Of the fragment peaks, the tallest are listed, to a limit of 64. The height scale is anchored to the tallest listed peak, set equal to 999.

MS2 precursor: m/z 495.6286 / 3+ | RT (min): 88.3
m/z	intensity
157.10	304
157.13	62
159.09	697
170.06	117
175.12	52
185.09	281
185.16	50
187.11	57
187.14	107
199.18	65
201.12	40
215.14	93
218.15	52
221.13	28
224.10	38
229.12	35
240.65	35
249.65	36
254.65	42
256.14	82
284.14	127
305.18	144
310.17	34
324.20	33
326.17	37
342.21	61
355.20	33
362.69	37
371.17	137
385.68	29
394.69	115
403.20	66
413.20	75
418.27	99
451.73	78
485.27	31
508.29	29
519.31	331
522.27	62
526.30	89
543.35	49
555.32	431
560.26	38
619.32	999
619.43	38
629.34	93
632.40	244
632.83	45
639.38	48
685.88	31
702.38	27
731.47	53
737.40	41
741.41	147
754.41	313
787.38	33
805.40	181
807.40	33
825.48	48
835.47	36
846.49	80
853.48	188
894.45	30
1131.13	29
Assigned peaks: 218.15 (y2 +AK), 305.18 (y3 +S), 418.27 (y4 +L), 519.31 (y5 +T), 632.40 (y6 +I), 731.47 (y7 +V), 846.49 (y8 +D), 342.21 (b3 +KVN), 526.30 (b5 +PS), 639.38 (b6 +L), 754.41 (b7 +D), 853.48 (b8 +V), 201.12 (y2-NH3), 324.20 (b3-H2O), 508.29 (b5-H2O), 254.65 (b5-H2O++), 835.47 (b8-H2O), 825.48 (a8), 413.20 (int(PSLD))
Proposed peptide: KVNPSLDVITLSAK
Certainty: almost certain
Calculated monoisotopic mass: 1483.8610 Da | Precursor mass error: +2.0 ppm | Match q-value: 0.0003 | Observed mass: 1483.864 Da

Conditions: The sample originates from Aquifex aeolicus. Sample details: strain: VF5; material: cells; medium: SME mineral medium with H2/CO2 and thiosulfate; time: late exponential phase; extract: soluble fraction. Proteins were subjected to digestion with trypsin. Spectra were acquired by HCD fragmentation; the instrument was Q Exactive.